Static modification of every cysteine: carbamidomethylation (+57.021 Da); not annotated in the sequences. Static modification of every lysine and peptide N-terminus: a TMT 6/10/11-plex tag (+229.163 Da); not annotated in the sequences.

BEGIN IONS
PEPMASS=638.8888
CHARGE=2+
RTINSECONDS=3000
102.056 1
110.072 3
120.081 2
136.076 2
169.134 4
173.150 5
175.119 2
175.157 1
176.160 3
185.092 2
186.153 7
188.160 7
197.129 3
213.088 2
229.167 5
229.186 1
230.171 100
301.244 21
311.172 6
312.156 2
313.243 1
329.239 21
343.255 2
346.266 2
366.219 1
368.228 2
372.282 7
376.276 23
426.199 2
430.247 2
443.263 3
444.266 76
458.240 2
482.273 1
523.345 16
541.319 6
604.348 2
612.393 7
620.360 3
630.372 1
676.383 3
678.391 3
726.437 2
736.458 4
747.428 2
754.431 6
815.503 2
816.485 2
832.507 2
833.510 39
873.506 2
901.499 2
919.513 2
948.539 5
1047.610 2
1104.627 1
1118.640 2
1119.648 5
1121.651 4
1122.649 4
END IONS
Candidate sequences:
1. VDPVNFK	99%
Modified residues: only the fixed ones | Chemical formula: C54[13C]8H99N11[15N]2O15 | Precursor mass error: +3.0 ppm | Explained intensity: 78% | Cleavages seen: 5 of 6 | Observed mass: 1275.763 Da | Order not fixed by the main ion series: V4-N5
Marked peaks: 120.081: imm. F; 169.134: int. PV-CO; 185.092: int. DP-CO; 197.129: int. PV; 213.088: int. DP; 230.171: tag ion; 301.244: a1; 311.172: int. PVN; 312.156: int. DPV; 329.239: b1; 376.276: y1; 426.199: int. DPVN; 444.266: b2; 458.240: int. PVNF; 523.345: y2; 541.319: b3; 620.360: y3-NH3; 630.372: parent-NH3++; 726.437: a5; 736.458: y4; 754.431: b5; 816.485: y5-NH3; 833.510: y5; 873.506: a6; 901.499: b6; 948.539: y6

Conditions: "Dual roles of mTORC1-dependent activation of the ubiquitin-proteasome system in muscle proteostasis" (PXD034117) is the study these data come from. The sample was prepared from Mus musculus. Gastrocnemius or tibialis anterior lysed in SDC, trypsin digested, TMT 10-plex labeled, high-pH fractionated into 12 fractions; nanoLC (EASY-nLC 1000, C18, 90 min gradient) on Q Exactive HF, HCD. Experimental condition: material: skeletal muscle. Peptides were produced with trypsin as the protease. The instrument in this experiment was Q Exactive HF.